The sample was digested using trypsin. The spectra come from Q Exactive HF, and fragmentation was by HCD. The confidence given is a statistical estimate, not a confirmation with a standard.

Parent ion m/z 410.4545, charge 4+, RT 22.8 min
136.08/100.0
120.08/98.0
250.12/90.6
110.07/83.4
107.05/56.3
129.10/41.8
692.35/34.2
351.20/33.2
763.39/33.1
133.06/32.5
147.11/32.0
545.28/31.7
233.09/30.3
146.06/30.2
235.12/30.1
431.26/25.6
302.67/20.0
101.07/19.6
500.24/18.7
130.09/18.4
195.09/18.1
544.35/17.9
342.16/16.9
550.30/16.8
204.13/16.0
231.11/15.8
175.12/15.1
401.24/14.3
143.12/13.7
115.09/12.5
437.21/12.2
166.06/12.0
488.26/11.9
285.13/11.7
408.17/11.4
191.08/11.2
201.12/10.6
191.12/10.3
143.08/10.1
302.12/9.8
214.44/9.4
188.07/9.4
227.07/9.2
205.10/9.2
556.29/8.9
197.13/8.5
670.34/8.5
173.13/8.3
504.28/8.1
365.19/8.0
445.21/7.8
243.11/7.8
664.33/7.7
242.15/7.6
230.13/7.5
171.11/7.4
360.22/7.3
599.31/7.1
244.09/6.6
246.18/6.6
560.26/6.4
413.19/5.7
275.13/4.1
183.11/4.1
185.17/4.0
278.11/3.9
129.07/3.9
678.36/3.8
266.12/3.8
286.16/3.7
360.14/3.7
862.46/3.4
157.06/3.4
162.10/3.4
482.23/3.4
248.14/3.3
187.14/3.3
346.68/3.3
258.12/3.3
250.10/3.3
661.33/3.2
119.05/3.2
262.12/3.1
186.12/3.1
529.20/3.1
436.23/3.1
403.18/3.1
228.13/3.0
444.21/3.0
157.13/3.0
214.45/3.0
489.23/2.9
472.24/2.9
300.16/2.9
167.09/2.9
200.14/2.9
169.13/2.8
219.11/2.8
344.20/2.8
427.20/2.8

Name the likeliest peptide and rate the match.
NYPHHGAVAFGHFGK
Probability: 99%
Other possibilities: n/a

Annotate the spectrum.
y1: 147.11
y2: 204.13
y3: 351.20
y4: 488.26
y5: 545.28
y6: 692.35
y6(2+): 346.68
y7: 763.39
y8: 862.46
b2: 278.11
y1-H2O: 129.10
y1-NH3: 130.09
y2-H2O: 186.12
a2: 250.12
internal-GA-CO: 101.07
internal-GA: 129.07
internal-AV-CO: 143.12
internal-HG-CO: 167.09
internal-AV: 171.11
internal-AF-CO: 191.12
internal-HG: 195.09
internal-FG: 205.10
internal-AF: 219.11
internal-GAV: 228.13
internal-PH: 235.12
internal-AVA: 242.15
internal-HGA: 266.12
internal-HH: 275.13
internal-HF: 285.13
internal-FGH: 342.16
internal-HGAV: 365.19
internal-HHGA: 403.18
internal-AFGH: 413.19
internal-FGHF: 489.23
internal-PHHGA: 500.24
internal-PHHGAV: 599.31
Imm-H: 110.07
Imm-F: 120.08
Imm-Y: 136.08

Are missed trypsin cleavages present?
No missed cleavages.

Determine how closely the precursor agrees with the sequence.
theoretical_mz=410.4536; error=+2.3 ppm.

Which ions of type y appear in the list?
y1, y2, y3, y4, y5, y6, y7 and y8.